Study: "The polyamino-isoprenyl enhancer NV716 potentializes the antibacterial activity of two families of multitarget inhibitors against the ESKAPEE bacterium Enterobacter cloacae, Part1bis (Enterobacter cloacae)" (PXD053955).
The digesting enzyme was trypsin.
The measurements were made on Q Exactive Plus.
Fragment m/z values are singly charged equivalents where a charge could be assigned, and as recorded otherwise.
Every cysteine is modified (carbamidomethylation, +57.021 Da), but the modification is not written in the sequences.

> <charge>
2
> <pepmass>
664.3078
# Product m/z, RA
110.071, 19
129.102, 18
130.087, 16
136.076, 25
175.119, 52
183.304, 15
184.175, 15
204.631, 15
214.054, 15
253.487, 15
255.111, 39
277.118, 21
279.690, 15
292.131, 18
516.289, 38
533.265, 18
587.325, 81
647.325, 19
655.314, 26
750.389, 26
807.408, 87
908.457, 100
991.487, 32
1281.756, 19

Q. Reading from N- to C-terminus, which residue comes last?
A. Arginine, symbol R.

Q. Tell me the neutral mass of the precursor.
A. By the relation M = (m/z − 1.00728) × 2, M is 1326.601 Da.

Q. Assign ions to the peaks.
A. {"175.12": "y1 +R", "516.29": "y5", "587.33": "y6 +A", "750.39": "y7 +Y", "807.41": "y8 +G", "908.46": "y9 +T", "255.11": "b3-H2O", "292.13": "internal GYA", "136.08": "immonium Y"}

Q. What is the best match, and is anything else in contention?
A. {"NGTM[Oxidation]TGYAGGVQR": "99%"}

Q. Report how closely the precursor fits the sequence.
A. By calculation the m/z is 664.3066, which means an error of +1.8 ppm.

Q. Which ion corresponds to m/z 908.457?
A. Assignment for m/z 908.457: y9, i.e. the last 9 residues (TGYAGGVQR), charge 1+.